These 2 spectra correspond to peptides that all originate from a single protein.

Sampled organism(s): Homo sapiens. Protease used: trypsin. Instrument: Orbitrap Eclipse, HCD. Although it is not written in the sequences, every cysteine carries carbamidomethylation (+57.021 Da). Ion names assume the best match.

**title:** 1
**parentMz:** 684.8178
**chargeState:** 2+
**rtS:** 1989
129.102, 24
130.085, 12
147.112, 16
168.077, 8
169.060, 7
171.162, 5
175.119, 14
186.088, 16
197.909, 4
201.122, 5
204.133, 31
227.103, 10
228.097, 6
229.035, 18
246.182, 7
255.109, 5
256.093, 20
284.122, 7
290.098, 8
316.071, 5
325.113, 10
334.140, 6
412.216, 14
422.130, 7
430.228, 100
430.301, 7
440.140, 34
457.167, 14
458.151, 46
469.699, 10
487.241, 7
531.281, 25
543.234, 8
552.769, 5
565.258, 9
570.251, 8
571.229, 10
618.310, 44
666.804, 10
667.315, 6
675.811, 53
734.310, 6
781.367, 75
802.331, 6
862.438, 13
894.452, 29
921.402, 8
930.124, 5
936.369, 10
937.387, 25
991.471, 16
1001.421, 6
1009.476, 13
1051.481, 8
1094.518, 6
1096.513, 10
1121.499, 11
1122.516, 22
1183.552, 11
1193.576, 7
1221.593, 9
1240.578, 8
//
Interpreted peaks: y1-H2O (129.102) | y1-NH3 (130.085) | y1 (147.112) | b2-H2O (168.077) | b2-NH3 (169.060) | b2 (186.088) | y2 (204.133) | int. PE (227.103) | b3-H2O (255.109) | b3-NH3 (256.093) | int. PEG (284.122) | int. SSD (290.098) | y4-H2O (412.216) | y4 (430.228) | b5-H2O (457.167) | b5-NH3 (458.151) | y5 (531.281) | b6-H2O (570.251) | b6-NH3 (571.229) | y6 (618.310) | p-H2O++ (675.811) | b7-NH3 (734.310) | y7 (781.367) | y8 (894.452) | b9-H2O (921.402) | y9-H2O (991.471) | y9 (1009.476) | y10 (1096.513) | y11 (1183.552) | y12 (1240.578)
Interpretation: QGSSDIYSTPEGK
Confidence: firm

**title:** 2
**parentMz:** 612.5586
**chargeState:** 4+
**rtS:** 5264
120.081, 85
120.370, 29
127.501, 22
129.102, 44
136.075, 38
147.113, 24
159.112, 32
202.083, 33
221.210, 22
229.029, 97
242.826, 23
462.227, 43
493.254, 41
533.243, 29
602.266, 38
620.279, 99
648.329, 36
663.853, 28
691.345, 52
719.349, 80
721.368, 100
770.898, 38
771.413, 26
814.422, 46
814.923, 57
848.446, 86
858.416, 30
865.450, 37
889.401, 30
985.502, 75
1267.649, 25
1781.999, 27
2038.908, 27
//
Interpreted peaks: F immonium (120.081) | y1-H2O (129.102) | y1 (147.113) | int. SGG (202.083) | y6 (462.227) | y11++ (493.254) | b4 (533.243) | b5-H2O (602.266) | b5 (620.279) | y8 (648.329) | y14++ (663.853) | b6 (719.349) | y15++ (721.368) | y16++ (770.898) | y17++ (814.422) | y17++ isotope (814.923) | y10 (848.446) | y11 (985.502)
Interpretation: FRNDSVTSVDDLLHSLSVSGGGGK
Confidence: firm

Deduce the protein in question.
SHC-transforming protein 3 (SHC3, Q92529).

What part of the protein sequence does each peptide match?
FRNDSVTSVDDLLHSLSVSGGGGK (10-33), QGSSDIYSTPEGK (400-412).

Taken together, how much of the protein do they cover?
37 of the 594 residues, or 6%.